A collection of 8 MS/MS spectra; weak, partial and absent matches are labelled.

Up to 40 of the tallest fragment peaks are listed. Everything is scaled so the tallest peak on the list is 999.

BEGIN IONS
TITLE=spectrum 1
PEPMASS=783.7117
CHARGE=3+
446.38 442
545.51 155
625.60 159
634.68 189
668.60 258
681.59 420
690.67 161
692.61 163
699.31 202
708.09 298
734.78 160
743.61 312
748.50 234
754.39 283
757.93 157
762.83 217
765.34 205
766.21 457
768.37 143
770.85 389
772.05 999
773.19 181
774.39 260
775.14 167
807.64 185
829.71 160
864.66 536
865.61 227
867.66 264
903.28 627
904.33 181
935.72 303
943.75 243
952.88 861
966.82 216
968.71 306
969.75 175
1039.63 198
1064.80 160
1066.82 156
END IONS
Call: QAGPATVELTSTEEAGDFVGQNK
Confidence: almost certain, 99%
Annotated peaks: 446.38 y4; 545.51 y5; 625.60 b7; 634.68 b13-H2O++; 692.61 y6; 708.09 b14++; 734.78 b15-H2O++; 743.61 b15++; 772.05 b16++; 807.64 y7; 829.71 b17++; 864.66 y8; 865.61 y8 iso1; 867.66 b9; 903.28 b18++; 935.72 y9; 943.75 b19-H2O++; 952.88 b19++; 968.71 b10; 969.75 b10 iso1; 1064.80 y10; 1066.82 y21-H2O++

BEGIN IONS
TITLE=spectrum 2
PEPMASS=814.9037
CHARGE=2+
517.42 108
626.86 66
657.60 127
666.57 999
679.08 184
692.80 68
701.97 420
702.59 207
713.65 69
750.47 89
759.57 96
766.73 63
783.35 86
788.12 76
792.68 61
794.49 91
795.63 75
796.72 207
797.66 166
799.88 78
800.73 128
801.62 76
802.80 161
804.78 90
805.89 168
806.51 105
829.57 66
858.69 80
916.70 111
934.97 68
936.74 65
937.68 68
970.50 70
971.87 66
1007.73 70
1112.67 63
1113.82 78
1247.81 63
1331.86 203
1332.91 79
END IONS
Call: LLAPSGTMVTYGGM[Oxidation]SK
Confidence: about even, 50%
Alternative assignments: LLAPSGTM[Oxidation]VTYGGMSK - about even, 40%
The doubt is over which residue is modified.
Annotated peaks (top candidate): 657.60 y13-H2O++; 666.57 y13++; 701.97 y14++; 759.57 y7; 805.89 precursor-H2O++; 858.69 y8; 1331.86 y13; 1332.91 y13 iso1

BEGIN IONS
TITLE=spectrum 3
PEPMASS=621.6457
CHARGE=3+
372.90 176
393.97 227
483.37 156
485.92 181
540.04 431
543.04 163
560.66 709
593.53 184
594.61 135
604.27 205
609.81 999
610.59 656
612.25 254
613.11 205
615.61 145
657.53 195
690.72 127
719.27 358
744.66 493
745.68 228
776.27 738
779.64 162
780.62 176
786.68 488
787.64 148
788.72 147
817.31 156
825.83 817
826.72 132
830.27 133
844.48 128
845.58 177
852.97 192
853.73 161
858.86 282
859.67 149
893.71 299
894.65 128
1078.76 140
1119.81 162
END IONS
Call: VHHLEQPENWAFVEK
Confidence: highly likely, 90%
Annotated peaks: 372.90 b6++; 485.92 b8++; 543.04 b9++; 560.66 y9++; 593.53 y5; 744.66 b6; 779.64 y6; 893.71 y7; 894.65 y7 iso1; 1119.81 y9

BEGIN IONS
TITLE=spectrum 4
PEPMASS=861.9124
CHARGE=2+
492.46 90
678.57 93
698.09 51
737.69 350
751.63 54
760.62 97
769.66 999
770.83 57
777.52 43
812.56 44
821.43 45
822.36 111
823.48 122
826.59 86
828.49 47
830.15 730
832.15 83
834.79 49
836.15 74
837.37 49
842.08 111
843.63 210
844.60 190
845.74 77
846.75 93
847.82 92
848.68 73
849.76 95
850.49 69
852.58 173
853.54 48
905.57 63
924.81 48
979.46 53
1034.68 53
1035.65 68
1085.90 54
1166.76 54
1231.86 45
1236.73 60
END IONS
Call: GKPGM[Oxidation]SDEQVADFVAR
Confidence: highly likely, 90%
Annotated peaks: 492.46 y4; 678.57 y6; 760.62 y14-H2O++ or y7-NH3; 769.66 y14++; 777.52 y7; 905.57 y8; 1034.68 y9; 1236.73 y11

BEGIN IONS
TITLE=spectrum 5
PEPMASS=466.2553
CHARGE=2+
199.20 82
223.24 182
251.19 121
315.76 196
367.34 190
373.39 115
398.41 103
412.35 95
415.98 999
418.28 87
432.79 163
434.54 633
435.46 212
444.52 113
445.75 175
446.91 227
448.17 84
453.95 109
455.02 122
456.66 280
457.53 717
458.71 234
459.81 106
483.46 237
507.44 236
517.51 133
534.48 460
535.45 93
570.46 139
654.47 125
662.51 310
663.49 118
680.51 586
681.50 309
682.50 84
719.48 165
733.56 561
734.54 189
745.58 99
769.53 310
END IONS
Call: TPAQVM[Oxidation]LR
Confidence: almost certain, 99%
Annotated peaks: 199.20 b2; 367.34 y6++; 398.41 b4; 415.98 y7++; 418.28 y3-NH3; 457.53 precursor-H2O++; 534.48 y4; 535.45 y4 iso1; 662.51 y5; 663.49 y5 iso1; 733.56 y6; 734.54 y6 iso1

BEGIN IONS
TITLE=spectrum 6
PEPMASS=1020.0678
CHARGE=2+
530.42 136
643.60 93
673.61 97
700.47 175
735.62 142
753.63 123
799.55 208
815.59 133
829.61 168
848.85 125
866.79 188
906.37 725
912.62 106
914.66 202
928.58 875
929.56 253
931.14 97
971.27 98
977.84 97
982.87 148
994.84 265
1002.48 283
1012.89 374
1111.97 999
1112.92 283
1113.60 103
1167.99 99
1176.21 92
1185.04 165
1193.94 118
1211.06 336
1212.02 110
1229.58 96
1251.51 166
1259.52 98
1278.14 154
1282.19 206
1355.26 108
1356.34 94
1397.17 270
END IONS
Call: IDPWMDAVVPGTVLATLLK
Confidence: highly likely, 90%
Annotated peaks: 643.60 b5; 829.61 b7; 906.37 y17++; 928.58 b8; 929.56 b8 iso1; 994.84 y10-H2O; 1012.89 y10; 1111.97 y11; 1112.92 y11 iso1; 1193.94 y12-NH3; 1211.06 y12; 1212.02 y12 iso1; 1282.19 y13; 1397.17 y14

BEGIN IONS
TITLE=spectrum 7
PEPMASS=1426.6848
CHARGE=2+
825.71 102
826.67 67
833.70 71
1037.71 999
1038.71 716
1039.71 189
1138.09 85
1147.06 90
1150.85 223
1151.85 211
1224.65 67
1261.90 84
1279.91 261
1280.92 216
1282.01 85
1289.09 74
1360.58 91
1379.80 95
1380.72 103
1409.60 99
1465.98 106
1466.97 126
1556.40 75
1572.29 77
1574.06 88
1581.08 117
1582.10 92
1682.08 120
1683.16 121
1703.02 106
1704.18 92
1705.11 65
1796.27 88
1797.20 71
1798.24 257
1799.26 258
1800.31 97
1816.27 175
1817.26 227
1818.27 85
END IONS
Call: FEEGVIGTPQLTDSVELPDTVDFMGR
Confidence: highly likely, 90%
Annotated peaks: 825.71 y7; 826.67 y7 iso1; 833.70 b8; 1037.71 y9; 1038.71 y9 iso1; 1150.85 y10; 1261.90 y11-H2O; 1279.91 y11; 1280.92 y11 iso1; 1289.09 y24++; 1465.98 y13; 1574.06 b15; 1581.08 y14; 1582.10 y14 iso1; 1682.08 y15; 1683.16 y15 iso1; 1703.02 b16; 1704.18 b16 iso1; 1798.24 b17-H2O; 1799.26 b17-H2O iso1; 1816.27 b17; 1817.26 b17 iso1

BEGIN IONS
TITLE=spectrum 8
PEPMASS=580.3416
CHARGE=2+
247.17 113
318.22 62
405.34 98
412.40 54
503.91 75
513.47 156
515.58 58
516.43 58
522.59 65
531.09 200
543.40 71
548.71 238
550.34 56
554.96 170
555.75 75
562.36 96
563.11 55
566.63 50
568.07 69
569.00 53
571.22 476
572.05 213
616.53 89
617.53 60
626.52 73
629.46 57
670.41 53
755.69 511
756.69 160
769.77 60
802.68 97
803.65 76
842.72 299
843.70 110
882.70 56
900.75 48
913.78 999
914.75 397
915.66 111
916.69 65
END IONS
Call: VM[Oxidation]ASPTALLLK
Confidence: almost certain, 99%
Annotated peaks: 247.17 b2; 318.22 b3; 405.34 b4; 531.09 y10++; 571.22 precursor-H2O++; 755.69 y7; 756.69 y7 iso1; 842.72 y8; 843.70 y8 iso1; 882.70 b9-H2O; 900.75 b9; 913.78 y9; 914.75 y9 iso1

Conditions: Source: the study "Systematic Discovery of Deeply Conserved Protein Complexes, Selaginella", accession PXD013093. Sample from Selaginella moellendorffii. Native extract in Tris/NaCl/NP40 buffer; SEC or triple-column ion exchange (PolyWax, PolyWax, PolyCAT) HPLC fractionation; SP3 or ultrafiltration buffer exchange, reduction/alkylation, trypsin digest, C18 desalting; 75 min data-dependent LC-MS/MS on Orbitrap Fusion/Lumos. Protein digestion was performed with trypsin. Run on Orbitrap Fusion Lumos. Fragments were measured at unit resolution, so match them within 0.5 m/z.